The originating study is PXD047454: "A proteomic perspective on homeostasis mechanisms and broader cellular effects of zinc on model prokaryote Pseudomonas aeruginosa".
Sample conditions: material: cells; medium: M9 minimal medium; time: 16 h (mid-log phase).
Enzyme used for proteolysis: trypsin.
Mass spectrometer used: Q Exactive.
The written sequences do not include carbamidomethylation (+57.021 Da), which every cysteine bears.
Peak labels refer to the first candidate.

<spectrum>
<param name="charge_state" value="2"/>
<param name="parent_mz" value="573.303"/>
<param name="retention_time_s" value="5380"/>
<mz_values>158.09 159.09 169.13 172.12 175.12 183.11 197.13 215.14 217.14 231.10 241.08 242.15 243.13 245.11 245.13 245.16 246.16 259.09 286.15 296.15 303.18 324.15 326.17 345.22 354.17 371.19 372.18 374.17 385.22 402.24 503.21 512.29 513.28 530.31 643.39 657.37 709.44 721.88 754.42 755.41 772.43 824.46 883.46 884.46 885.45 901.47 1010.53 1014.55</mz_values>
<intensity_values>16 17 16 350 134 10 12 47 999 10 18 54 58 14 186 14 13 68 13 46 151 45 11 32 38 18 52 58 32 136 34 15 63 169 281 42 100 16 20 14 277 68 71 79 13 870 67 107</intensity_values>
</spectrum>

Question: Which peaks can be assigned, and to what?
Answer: 175.12 (y1), 246.16 (y2), 303.18 (y3), 402.24 (y4), 530.31 (y5), 643.39 (y6), 772.43 (y7), 901.47 (y8), 1014.55 (y9), 245.13 (b2), 374.17 (b3), 503.21 (b4), 158.09 (y1-NH3), 286.15 (y3-NH3), 385.22 (y4-NH3), 513.28 (y5-NH3), 754.42 (y7-H2O), 755.41 (y7-NH3), 883.46 (y8-H2O), 217.14 (a2), 215.14 (int. IE-CO), 231.10 (int. EE-CO), 241.08 (int. EE-H2O), 242.15 (int. LQ), 243.13 (int. IE), 259.09 (int. EE), 354.17 (int. IEE-H2O), 371.19 (int. ELQ), 372.18 (int. IEE), 884.46 (y8-H2O 13C)

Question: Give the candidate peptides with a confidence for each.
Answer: MIEELQVGAR (99%)

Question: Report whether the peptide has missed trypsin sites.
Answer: Missed cleavages: none.

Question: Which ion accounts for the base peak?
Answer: The ion at m/z 217.14 is a2, corresponding to the first 2 residues (MI), charge 1+, minus CO.

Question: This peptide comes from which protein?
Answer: Methyl-accepting chemotaxis protein PctA (pctA, G3XD24), residues 518 to 527; the same sequence is also encoded elsewhere (other genes: 1).

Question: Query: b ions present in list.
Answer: b2, b3 and b4.